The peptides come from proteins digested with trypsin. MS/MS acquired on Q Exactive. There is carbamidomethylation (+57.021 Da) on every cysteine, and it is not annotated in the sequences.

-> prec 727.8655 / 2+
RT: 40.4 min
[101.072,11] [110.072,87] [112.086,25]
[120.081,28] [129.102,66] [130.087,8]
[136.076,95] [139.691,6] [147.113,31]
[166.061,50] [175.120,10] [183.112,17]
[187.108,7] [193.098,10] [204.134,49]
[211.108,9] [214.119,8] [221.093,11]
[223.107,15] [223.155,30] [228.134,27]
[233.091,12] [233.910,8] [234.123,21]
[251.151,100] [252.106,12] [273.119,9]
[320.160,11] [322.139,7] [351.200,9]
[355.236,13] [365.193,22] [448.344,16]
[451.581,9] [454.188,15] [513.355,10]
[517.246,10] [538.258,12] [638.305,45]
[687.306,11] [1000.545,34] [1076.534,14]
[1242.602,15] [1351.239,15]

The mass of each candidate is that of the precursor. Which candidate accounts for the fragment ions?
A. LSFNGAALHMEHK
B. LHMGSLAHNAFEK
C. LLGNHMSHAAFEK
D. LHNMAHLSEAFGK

LHNMAHLSEAFGK (D).

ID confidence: 0.99
Matched peaks:
mz,ion
110.072,imm(H)
120.081,imm(F)
129.102,y1-H2O
130.087,y1-NH3
147.113,y1
187.108,y2-NH3
204.134,y2
223.155,a2
251.151,b2
351.200,y3
365.193,b3
454.188,internal HNMA
517.246,b9 2+
638.305,y6
687.306,b6-NH3